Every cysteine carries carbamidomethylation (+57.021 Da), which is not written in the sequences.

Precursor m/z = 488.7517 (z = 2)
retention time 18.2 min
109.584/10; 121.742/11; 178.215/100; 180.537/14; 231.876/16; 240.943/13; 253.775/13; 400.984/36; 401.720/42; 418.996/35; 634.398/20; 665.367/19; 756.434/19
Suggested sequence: SSHK(+114.04)TFR, probability 90%
Mods: a diglycine remnant of ubiquitin on K4
Molecular formula: C41H65N15O13
Precursor error: +0.2 ppm
Matched intensity: 17%
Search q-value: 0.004
Source protein: Large ribosomal subunit protein eL39 (RPL39, P62891)
Location: 2-8
Neutral mass: 975.489 Da
Residues the ladder does not order: K4-R7
Peak annotations:
m/z 665.37: y4
m/z 401.72: y5^2+

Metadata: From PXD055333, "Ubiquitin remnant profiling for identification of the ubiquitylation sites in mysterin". Taxonomy: Homo sapiens. Recorded for this sample: strain: HEK293T; material: cells; genotype: mysterin wild type overexpression; extract: K-ε-GG ubiquitin remnant peptide enrichment. Protease for the digest: trypsin. Acquired on Orbitrap Fusion Lumos with HCD.